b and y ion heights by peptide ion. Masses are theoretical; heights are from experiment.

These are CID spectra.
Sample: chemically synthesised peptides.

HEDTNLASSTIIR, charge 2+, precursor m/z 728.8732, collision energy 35
267.109	30	b2
288.203	6	y2
374.222	1	y7(2+)
382.136	15	b3
391.177	1	b7(2+)
401.287	7	y3
434.693	2	b8(2+)
478.209	1	b9(2+)
483.183	9	b4
502.335	10	y4
538.309	3	y10(2+)
585.275	1	b11(2+)
589.367	15	y5
597.226	17	b5
660.344	4	y12(2+)
676.399	58	y6
710.310	62	b6
747.436	82	y7
781.348	25	b7
860.520	31	y8
868.380	7	b8
955.412	5	b9
974.563	26	y9
1056.459	3	b10
1075.611	43	y10
1169.543	7	b11
1190.638	100	y11
1282.627	12	b12
1319.680	35	y12

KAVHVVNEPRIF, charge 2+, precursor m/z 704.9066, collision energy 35
200.139	1	b2
279.170	1	y2
299.208	4	b3
435.271	4	y3
436.267	13	b4
437.743	1	y7(2+)
487.775	1	b9(2+)
532.324	100	y4
535.335	26	b5
555.806	25	y9(2+)
565.825	15	b10(2+)
605.341	15	y10(2+)
622.367	17	b11(2+)
634.404	13	b6
640.859	24	y11(2+)
661.367	7	y5
748.446	5	b7
775.410	27	y6
874.478	73	y7
877.489	65	b8
973.547	43	y8
974.542	15	b9
1110.605	27	y9
1209.674	3	y10
1243.727	1	b11
1280.711	3	y11

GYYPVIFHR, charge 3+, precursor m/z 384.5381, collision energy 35
175.119	1	y1
221.092	9	b2
230.127	1	y3(2+)
286.669	1	y4(2+)
312.178	1	y2
336.203	1	y5(2+)
384.729	1	y6(2+)
459.246	4	y3
466.261	100	y7(2+)
481.208	1	b4
547.793	1	y8(2+)
572.330	9	y4
580.277	1	b5
671.399	1	y5
693.361	1	b6
768.452	1	y6

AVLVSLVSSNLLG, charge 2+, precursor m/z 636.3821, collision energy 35
189.123	2	y2
284.197	5	b3
302.207	1	y3
383.265	9	b4
416.250	3	y4
470.297	6	b5
503.282	6	y5
583.381	26	b6
590.314	96	y6
682.450	100	b7
689.383	22	y7
769.482	11	b8
802.467	5	y8
856.514	3	b9
889.499	17	y9
970.557	2	b10
988.567	3	y10
1083.641	41	b11
1101.651	1	y11
1196.725	1	b12
1200.720	1	y12

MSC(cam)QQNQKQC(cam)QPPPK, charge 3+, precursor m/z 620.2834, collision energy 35
219.080	5	b2
244.166	3	y2
341.218	4	y3
363.684	3	y6(2+)
379.110	3	b3
438.271	23	y4
491.761	10	y8(2+)
507.169	6	b4
555.790	1	y9(2+)
566.330	4	y5
567.245	6	b9(2+)
612.811	24	y10(2+)
635.228	5	b5
647.260	2	b10(2+)
676.841	17	y11(2+)
711.290	7	b11(2+)
726.360	15	y6
740.870	22	y12(2+)
749.271	3	b6
759.816	4	b12(2+)
808.342	2	b13(2+)
820.885	69	y13(2+)
854.419	10	y7
856.869	9	b14(2+)
864.401	100	y14(2+)
877.329	5	b7
982.514	1	y8
1005.424	3	b8
1110.572	2	y9
1133.483	1	b9
1224.615	1	y10
1293.513	1	b10

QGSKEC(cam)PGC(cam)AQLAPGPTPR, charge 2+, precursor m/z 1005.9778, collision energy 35
373.219	1	y3
401.214	1	b4
470.272	3	y4
502.700	1	b9(2+)
527.294	3	y5
530.257	1	b5
538.218	1	b10(2+)
584.301	1	y11(2+)
602.248	1	b11(2+)
624.346	100	y6
661.338	1	y13(2+)
690.288	4	b6
694.308	1	b13(2+)
695.383	27	y7
741.353	2	y14(2+)
742.835	1	b14(2+)
771.345	1	b15(2+)
787.340	1	b7
808.468	9	y8
844.362	2	b8
869.922	4	y16(2+)
870.396	6	b17(2+)
913.438	6	y17(2+)
918.922	1	b18(2+)
936.526	6	y9
941.949	4	y18(2+)
1007.563	1	y10
1075.430	2	b10
1167.594	4	y11
1203.488	5	b11
1224.615	2	y12
1316.572	2	b12
1321.668	43	y13
1387.609	12	b13
1481.699	20	y14
1484.662	1	b14
1541.683	1	b15
1610.741	6	y15
1738.836	1	y16
1739.784	1	b17

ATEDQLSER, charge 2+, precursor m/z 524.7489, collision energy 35
173.092	16	b2
175.119	12	y1
302.135	6	b3
304.162	20	y2
374.185	4	y6(2+)
391.194	77	y3
417.162	11	b4
438.707	100	y7(2+)
489.230	30	y8(2+)
504.278	41	y4
545.220	13	b5
632.336	14	y5
658.304	22	b6
745.336	9	b7
747.363	83	y6
874.379	8	b8
876.406	98	y7
977.453	1	y8

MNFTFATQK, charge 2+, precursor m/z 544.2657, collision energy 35
224.132	1	y4(2+)
246.091	40	b2
275.171	3	y2
297.666	1	y5(2+)
348.190	3	y6(2+)
376.219	20	y3
393.159	27	b3
421.724	7	y7(2+)
447.256	25	y4
478.745	4	y8(2+)
494.207	13	b4
594.325	43	y5
641.275	11	b5
695.372	67	y6
712.312	6	b6
813.360	2	b7
842.441	100	y7
941.419	5	b8
956.484	24	y8

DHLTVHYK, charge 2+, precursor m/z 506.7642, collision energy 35
147.113	2	y1
234.116	1	b4(2+)
253.093	27	b2
273.655	1	y4(2+)
310.176	13	y2
324.179	1	y5(2+)
352.180	3	b6(2+)
366.177	23	b3
380.721	2	y6(2+)
433.711	7	b7(2+)
447.235	7	y3
449.251	100	y7(2+)
467.225	13	b4
546.303	7	y4
566.293	3	b5
647.351	54	y5
703.352	13	b6
760.435	49	y6
866.416	13	b7
897.494	1	y7

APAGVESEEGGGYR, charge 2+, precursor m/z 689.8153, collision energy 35
240.134	8	b3
297.156	15	b4
338.182	3	y2
384.170	3	y7(2+)
395.204	8	y3
396.224	19	b5
452.225	8	y4
492.207	3	y9(2+)
509.247	32	y5
525.267	39	b6
541.741	6	y10(2+)
570.252	13	y11(2+)
605.770	16	y12(2+)
612.299	9	b7
638.289	27	y6
654.297	100	y13(2+)
741.341	10	b8
767.332	19	y7
854.364	64	y8
870.384	15	b9
927.405	5	b10
983.406	100	y9
984.427	29	b11
1041.448	3	b12
1082.475	16	y10
1139.496	35	y11
1204.512	9	b13
1210.533	23	y12
1307.586	1	y13